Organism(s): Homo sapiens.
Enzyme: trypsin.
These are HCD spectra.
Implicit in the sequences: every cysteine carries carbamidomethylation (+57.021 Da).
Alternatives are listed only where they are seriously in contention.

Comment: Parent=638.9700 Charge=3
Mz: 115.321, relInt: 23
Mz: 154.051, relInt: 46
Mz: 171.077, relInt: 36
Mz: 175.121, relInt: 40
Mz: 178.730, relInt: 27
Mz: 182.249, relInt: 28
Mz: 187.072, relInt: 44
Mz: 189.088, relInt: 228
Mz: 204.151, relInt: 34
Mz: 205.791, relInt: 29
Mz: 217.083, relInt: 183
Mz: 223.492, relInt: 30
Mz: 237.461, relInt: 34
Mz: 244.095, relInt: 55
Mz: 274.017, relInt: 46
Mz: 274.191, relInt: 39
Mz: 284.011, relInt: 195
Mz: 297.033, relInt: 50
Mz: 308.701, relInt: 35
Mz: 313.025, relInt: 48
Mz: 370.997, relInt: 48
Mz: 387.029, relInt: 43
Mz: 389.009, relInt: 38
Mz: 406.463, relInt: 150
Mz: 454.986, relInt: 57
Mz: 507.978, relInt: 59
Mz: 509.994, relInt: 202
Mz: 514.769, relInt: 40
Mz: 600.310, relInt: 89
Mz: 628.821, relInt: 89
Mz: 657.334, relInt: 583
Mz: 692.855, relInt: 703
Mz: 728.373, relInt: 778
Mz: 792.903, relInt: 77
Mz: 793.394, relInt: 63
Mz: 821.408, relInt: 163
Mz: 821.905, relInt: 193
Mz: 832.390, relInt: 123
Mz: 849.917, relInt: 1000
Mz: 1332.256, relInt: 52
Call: SEGGEAAGGPAQESRQEVR (90%)
Modifications: none; Formula: C75H123N27O32; Precursor mass error: +2.8 ppm; Intensity explained: 73%
Fragment assignments:
Mz: 115.321, relInt: 23, id: unassigned
Mz: 154.051, relInt: 46, id: unassigned
Mz: 171.077, relInt: 36, id: unassigned
Mz: 175.121, relInt: 40, id: y1
Mz: 178.730, relInt: 27, id: unassigned
Mz: 182.249, relInt: 28, id: unassigned
Mz: 187.072, relInt: 44, id: int. EG
Mz: 189.088, relInt: 228, id: a2
Mz: 204.151, relInt: 34, id: unassigned
Mz: 205.791, relInt: 29, id: unassigned
Mz: 217.083, relInt: 183, id: b2
Mz: 223.492, relInt: 30, id: unassigned
Mz: 237.461, relInt: 34, id: unassigned
Mz: 244.095, relInt: 55, id: int. EGG
Mz: 274.017, relInt: 46, id: unassigned
Mz: 274.191, relInt: 39, id: y2
Mz: 284.011, relInt: 195, id: unassigned
Mz: 297.033, relInt: 50, id: unassigned
Mz: 308.701, relInt: 35, id: unassigned
Mz: 313.025, relInt: 48, id: unassigned
Mz: 370.997, relInt: 48, id: unassigned
Mz: 387.029, relInt: 43, id: unassigned
Mz: 389.009, relInt: 38, id: unassigned
Mz: 406.463, relInt: 150, id: unassigned
Mz: 454.986, relInt: 57, id: unassigned
Mz: 507.978, relInt: 59, id: unassigned
Mz: 509.994, relInt: 202, id: unassigned
Mz: 514.769, relInt: 40, id: unassigned
Mz: 600.310, relInt: 89, id: y10++
Mz: 628.821, relInt: 89, id: y11++
Mz: 657.334, relInt: 583, id: y12++
Mz: 692.855, relInt: 703, id: y13++
Mz: 728.373, relInt: 778, id: y14++
Mz: 792.903, relInt: 77, id: y15++
Mz: 793.394, relInt: 63, id: unassigned
Mz: 821.408, relInt: 163, id: y16++
Mz: 821.905, relInt: 193, id: y16++ isotope
Mz: 832.390, relInt: 123, id: unassigned
Mz: 849.917, relInt: 1000, id: y17++
Mz: 1332.256, relInt: 52, id: unassigned